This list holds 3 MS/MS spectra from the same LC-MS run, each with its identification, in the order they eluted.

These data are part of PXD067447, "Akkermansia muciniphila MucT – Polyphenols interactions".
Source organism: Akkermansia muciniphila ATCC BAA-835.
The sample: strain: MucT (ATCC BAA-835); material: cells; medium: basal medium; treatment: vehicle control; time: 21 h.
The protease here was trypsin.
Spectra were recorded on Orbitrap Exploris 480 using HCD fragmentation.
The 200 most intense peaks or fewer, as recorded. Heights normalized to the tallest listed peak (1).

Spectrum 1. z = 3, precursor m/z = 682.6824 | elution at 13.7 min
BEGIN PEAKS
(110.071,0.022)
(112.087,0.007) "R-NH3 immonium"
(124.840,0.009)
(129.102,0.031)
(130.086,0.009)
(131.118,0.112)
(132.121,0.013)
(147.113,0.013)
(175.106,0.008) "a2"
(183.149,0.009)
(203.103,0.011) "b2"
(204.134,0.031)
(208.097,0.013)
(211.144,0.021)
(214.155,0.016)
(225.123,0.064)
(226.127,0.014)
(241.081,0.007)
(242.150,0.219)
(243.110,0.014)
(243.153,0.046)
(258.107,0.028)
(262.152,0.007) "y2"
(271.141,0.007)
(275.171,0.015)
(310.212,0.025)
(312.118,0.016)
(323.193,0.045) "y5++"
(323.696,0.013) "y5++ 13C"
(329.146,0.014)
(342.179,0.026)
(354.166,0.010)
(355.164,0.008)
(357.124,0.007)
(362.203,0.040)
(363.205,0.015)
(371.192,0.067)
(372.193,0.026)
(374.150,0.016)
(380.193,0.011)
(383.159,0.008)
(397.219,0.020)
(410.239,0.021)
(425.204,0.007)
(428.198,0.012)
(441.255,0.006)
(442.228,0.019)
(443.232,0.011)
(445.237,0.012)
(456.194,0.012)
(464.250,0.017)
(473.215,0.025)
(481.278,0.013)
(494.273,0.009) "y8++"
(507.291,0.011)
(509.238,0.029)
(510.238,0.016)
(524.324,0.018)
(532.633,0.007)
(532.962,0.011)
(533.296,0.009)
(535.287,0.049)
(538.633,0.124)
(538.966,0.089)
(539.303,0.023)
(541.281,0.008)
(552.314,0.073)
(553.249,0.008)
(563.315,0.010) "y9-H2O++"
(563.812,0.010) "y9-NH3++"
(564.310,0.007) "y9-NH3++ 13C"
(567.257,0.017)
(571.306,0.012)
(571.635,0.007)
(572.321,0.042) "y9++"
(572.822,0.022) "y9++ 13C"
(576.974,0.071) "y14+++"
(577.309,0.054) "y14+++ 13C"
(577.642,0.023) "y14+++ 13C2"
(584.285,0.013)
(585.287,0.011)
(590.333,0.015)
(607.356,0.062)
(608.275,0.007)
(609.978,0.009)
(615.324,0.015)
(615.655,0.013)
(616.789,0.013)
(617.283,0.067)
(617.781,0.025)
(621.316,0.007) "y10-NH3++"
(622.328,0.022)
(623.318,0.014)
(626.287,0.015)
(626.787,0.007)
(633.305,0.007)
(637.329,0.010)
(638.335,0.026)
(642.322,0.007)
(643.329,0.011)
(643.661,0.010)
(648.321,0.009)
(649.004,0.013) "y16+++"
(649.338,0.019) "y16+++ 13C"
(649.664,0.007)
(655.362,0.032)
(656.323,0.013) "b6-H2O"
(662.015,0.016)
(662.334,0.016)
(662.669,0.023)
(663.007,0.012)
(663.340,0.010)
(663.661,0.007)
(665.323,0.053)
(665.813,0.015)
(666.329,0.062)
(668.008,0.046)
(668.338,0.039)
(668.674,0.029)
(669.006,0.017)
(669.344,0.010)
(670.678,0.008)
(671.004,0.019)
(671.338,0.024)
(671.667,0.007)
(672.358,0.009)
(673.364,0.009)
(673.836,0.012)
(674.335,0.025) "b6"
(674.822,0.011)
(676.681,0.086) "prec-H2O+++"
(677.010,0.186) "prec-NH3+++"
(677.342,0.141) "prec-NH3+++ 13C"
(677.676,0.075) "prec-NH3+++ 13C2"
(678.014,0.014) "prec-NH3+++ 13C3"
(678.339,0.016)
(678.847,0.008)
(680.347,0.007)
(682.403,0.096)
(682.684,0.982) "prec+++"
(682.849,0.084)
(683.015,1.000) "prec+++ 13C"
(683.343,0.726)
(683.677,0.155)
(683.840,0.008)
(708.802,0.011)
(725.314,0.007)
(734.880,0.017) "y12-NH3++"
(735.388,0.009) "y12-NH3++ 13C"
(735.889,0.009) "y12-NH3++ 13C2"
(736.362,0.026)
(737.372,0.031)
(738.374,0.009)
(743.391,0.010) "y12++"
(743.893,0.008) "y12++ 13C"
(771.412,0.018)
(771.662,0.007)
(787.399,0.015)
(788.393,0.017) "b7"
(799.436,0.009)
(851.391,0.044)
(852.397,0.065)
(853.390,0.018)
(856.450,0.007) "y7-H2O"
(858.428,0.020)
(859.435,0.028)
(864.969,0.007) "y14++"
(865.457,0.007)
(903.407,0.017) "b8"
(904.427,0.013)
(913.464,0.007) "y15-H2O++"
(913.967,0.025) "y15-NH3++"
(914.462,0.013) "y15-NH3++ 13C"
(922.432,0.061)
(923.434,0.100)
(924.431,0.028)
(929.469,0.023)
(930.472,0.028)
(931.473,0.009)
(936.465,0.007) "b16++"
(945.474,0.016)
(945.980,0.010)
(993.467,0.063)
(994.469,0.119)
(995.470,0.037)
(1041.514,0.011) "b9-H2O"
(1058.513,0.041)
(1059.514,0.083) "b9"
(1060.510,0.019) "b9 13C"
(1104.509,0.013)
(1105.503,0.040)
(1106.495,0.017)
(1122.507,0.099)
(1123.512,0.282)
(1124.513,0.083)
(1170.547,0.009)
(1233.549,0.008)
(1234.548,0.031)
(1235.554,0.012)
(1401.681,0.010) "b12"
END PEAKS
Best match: TTDDKLNDRLNDRINSR
Match probability: 0.90
Probably co-isolated: LQEAADNLM(ox)SAGK, charge 2, m/z 682.33; its peaks: y1 147.113, y2 204.134, b2 242.150, y3 275.171, y4 362.203, b3 371.192, b4 442.228, y5 509.238, y6 622.328, y7 736.362, y8 851.391, y9 922.432, y10 993.467, y11 1122.507

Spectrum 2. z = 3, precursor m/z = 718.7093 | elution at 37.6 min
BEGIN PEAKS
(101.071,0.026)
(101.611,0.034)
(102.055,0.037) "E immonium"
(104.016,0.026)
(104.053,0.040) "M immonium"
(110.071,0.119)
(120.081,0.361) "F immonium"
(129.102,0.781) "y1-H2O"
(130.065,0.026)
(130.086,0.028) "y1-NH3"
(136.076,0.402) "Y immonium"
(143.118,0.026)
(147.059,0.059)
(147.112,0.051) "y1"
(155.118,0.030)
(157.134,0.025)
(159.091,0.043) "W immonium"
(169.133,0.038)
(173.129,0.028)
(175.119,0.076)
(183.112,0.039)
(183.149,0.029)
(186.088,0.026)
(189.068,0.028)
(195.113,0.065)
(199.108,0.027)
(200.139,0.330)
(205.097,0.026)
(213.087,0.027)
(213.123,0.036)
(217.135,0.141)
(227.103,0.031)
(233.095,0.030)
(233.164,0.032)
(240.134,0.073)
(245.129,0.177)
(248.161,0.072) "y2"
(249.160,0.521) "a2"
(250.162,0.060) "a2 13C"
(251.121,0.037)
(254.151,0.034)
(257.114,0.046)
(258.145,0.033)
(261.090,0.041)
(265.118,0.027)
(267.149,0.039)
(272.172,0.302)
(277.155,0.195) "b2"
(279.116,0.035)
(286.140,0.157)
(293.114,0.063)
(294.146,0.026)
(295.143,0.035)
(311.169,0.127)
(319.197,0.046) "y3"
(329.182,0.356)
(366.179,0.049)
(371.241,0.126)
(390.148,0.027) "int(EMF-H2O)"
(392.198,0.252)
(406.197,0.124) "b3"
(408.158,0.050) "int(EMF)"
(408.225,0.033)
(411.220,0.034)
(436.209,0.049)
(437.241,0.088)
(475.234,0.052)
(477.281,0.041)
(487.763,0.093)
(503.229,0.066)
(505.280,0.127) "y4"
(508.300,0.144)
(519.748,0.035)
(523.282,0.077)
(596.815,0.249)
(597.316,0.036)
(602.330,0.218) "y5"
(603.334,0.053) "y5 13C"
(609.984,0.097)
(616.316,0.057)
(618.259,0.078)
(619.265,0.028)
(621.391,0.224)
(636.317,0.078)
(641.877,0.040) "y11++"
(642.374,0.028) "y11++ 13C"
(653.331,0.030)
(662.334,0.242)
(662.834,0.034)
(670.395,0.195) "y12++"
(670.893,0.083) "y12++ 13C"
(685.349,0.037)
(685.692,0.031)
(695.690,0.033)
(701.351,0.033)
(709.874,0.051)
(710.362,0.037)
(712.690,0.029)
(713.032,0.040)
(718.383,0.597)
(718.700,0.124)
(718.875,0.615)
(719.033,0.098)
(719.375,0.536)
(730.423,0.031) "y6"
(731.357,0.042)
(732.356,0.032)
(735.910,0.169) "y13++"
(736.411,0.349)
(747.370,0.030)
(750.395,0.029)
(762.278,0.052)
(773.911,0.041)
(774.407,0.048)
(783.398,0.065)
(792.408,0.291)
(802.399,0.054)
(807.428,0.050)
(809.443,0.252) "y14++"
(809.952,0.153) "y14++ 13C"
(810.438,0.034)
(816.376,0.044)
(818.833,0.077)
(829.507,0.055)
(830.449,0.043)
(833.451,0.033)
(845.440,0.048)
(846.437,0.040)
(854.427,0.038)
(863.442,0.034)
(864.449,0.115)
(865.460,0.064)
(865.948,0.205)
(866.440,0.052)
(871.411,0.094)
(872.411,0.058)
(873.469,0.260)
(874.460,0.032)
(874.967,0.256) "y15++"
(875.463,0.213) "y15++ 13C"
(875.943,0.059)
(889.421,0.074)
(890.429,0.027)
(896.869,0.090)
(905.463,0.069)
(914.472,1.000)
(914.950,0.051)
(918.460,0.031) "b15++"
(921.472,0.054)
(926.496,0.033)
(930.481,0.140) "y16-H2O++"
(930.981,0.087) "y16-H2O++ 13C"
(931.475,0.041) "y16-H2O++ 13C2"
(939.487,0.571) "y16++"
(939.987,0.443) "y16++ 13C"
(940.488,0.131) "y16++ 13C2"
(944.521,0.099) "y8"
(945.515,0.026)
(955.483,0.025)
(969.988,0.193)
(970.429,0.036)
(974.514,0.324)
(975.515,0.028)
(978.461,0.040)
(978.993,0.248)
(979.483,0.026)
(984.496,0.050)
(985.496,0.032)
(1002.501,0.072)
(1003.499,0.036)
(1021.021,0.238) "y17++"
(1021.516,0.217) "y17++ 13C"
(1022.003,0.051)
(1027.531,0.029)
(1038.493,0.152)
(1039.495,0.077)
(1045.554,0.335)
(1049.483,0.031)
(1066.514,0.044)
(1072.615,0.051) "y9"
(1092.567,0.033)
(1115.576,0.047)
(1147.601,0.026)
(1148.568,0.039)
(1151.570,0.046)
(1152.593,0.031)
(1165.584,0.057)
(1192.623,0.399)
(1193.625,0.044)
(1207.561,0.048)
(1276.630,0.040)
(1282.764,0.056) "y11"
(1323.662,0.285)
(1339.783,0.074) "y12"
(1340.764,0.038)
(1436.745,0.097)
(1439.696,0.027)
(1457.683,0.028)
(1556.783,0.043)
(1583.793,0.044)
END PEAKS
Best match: LYEMFMGPLKDVKPWATK
Match probability: 0.99
Probably co-isolated: AKEPFFLMFATHDIHVPR, charge 3, m/z 719.38; its peaks: y1 175.119, b2 200.139, y2 272.172, b3 329.182, y3 371.241, y4 508.300, y6 736.411, b7 833.451, y7 873.469, y8 974.514, y9 1045.554, y10 1192.623, y11 1323.662, y12 1436.745

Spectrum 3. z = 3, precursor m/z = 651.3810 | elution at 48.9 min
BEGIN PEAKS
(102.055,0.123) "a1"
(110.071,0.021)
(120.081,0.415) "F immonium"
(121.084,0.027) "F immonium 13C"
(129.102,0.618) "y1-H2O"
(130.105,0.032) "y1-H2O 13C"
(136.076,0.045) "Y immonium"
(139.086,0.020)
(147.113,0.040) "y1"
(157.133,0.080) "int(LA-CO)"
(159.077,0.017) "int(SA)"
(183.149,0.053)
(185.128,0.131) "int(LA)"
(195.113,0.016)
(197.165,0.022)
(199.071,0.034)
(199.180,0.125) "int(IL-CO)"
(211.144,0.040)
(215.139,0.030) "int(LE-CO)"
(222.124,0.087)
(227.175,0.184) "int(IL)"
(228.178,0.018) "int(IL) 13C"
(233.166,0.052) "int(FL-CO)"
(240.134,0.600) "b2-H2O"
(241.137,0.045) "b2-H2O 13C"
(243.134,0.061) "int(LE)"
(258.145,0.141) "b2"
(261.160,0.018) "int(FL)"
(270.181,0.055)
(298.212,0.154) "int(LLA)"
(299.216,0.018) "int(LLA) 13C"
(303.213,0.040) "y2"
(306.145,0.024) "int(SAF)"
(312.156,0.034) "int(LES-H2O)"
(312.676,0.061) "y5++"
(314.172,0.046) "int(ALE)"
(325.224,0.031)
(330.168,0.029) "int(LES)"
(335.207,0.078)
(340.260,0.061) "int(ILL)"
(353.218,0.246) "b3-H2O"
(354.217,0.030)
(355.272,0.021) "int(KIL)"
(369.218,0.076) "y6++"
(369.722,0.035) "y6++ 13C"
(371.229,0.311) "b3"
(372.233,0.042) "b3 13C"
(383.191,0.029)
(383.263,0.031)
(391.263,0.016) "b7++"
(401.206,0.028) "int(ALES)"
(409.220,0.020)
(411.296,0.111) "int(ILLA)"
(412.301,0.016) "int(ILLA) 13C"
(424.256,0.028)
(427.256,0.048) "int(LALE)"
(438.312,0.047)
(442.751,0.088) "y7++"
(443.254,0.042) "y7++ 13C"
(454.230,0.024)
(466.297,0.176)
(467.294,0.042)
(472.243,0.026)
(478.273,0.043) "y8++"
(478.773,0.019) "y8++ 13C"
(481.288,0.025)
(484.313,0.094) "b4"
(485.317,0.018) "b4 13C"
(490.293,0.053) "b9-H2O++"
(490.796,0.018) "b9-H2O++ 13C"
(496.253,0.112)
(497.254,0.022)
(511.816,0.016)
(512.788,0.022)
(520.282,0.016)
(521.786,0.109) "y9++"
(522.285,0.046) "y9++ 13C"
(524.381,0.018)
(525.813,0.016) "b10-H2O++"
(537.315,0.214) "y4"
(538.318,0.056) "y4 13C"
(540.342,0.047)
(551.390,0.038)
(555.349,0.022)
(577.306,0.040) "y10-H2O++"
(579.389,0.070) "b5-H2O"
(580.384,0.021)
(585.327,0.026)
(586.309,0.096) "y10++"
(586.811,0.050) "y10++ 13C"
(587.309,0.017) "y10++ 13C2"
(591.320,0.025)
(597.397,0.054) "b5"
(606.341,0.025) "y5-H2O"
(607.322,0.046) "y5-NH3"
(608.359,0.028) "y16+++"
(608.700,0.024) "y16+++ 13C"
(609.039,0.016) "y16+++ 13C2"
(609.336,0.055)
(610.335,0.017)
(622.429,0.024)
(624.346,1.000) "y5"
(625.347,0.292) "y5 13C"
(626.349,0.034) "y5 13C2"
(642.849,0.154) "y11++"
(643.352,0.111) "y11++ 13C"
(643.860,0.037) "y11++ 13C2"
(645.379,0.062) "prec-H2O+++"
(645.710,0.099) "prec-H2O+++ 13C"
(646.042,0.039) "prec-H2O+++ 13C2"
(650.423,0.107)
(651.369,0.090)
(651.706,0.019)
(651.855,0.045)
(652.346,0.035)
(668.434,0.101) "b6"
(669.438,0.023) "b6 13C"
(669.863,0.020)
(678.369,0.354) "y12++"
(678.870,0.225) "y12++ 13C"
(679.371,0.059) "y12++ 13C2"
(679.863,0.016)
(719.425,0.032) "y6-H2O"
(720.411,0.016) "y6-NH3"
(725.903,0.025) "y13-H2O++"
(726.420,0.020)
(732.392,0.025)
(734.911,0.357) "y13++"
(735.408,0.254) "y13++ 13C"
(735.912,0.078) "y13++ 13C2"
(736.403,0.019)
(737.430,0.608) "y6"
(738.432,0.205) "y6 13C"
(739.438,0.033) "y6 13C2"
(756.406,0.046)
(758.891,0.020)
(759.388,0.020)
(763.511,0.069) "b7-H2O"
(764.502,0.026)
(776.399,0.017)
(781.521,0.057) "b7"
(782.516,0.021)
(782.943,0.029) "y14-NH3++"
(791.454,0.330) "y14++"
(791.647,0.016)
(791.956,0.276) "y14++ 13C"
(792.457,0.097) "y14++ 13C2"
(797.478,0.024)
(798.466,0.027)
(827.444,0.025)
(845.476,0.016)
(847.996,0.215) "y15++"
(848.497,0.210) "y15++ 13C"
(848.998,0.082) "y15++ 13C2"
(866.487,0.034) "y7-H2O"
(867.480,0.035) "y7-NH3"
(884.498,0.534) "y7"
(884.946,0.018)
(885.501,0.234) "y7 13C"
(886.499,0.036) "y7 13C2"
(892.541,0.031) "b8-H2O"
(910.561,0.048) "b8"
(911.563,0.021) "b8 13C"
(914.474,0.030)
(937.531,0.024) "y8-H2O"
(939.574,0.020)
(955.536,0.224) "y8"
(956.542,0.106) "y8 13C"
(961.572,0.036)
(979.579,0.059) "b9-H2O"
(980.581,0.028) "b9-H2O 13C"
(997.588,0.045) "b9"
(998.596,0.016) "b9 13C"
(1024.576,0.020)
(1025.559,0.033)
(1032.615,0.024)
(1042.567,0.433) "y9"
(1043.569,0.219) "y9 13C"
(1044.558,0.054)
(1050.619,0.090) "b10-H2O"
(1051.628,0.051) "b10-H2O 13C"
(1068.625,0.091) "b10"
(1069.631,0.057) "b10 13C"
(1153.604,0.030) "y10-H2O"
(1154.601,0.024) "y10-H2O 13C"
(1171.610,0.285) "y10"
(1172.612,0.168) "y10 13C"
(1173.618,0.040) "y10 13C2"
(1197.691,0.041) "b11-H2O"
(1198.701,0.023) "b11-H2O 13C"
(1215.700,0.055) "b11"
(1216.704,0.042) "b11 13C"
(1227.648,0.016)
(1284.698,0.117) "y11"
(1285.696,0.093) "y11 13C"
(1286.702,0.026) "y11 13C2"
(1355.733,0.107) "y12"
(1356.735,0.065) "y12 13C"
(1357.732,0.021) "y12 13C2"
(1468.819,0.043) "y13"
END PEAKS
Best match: EKILLALESAFLSAYRK
Match probability: 0.99